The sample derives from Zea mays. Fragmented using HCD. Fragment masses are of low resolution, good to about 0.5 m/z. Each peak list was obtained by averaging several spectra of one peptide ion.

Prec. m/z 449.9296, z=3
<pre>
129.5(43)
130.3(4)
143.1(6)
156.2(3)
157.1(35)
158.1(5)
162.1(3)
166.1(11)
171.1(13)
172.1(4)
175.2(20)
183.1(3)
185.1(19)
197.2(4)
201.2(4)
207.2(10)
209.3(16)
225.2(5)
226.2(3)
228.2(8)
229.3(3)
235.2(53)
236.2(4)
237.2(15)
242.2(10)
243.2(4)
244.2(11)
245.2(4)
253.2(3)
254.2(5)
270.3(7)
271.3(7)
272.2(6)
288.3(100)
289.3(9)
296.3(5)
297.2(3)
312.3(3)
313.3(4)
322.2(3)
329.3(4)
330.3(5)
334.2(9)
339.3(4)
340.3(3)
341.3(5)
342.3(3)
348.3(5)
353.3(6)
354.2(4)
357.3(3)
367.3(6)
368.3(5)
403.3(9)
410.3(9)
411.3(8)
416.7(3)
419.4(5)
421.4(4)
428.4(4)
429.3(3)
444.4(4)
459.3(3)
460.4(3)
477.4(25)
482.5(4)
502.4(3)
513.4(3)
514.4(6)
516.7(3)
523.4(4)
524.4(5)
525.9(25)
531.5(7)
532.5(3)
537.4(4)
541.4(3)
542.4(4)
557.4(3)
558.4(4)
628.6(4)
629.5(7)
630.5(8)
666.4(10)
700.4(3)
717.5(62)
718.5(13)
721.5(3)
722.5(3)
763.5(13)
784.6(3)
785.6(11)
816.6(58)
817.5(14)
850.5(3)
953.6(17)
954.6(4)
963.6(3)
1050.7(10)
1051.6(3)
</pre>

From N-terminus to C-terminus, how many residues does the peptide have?
Residue count: 12.

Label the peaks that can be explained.
175.2 -> y1 +R | 288.3 -> y2 +I | 403.3 -> y3 +D | 630.5 -> y5 +VQ | 717.5 -> y6 +S | 816.6 -> y7 +V | 953.6 -> y8 +H | 477.4 -> y8++ | 1050.7 -> y9 +P | 525.9 -> y9++ | 185.1 -> b2 +LA | 157.1 -> a2 or y1-H2O | 954.6 -> y8 isotope | 1051.6 -> y9 isotope

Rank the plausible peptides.
1) LALPHVSVQDIR: 99%

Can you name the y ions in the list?
y1, y2, y3, y5, y6, y7, y8 and y9.

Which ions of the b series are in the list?
b2.